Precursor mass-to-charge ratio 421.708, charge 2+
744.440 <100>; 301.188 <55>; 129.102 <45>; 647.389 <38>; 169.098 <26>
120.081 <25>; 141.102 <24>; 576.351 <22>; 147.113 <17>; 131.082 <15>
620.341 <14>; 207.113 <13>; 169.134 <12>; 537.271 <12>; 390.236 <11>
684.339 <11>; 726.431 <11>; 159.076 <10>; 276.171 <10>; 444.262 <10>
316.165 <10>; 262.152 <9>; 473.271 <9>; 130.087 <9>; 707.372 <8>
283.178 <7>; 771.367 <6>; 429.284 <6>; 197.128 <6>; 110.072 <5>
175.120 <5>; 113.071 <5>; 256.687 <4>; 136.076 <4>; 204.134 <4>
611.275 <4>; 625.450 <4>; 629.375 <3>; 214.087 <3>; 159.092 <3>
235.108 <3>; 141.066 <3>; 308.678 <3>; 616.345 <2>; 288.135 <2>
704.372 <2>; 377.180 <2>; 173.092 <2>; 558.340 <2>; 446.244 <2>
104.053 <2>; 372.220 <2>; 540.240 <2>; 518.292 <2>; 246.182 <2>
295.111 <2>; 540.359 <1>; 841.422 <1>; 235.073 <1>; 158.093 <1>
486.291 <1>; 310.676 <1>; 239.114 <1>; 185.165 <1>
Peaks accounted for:
147.113 y1 +K
246.182 y2 +V
390.236 y4 +SG
537.271 y5 +M[Oxidation]
684.339 y6 +F
771.367 y7 +S
159.076 b2 +AS
129.102 y1-H2O
130.087 y1-NH3
372.220 y4-H2O
473.271 y5-CH4SO
620.341 y6-CH4SO
707.372 y7-CH4SO
377.180 y7-H2O++
141.066 b2-H2O
288.135 b3-H2O
131.082 a2
104.053 M immonium
120.081 F immonium
Proposed peptide: ASFM[Oxidation]SGVK
Estimated confidence: 99%
Modifications: oxidation on M4
Molecular formula: C36H59N9O12S
Theoretical neutral mass: 841.4004 Da
Backbone bonds with an ion: 6 of 7
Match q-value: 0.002
Protein: 4-hydroxy-tetrahydrodipicolinate reductase (dapB, P42976)
Residues: 239-246
Residues whose order the peaks leave open: S5-G6

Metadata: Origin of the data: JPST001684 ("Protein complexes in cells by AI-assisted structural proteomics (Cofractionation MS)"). Sampled organism(s): Bacillus subtilis subsp. subtilis str. 168. Digested with trypsin. Spectrometer: Q Exactive.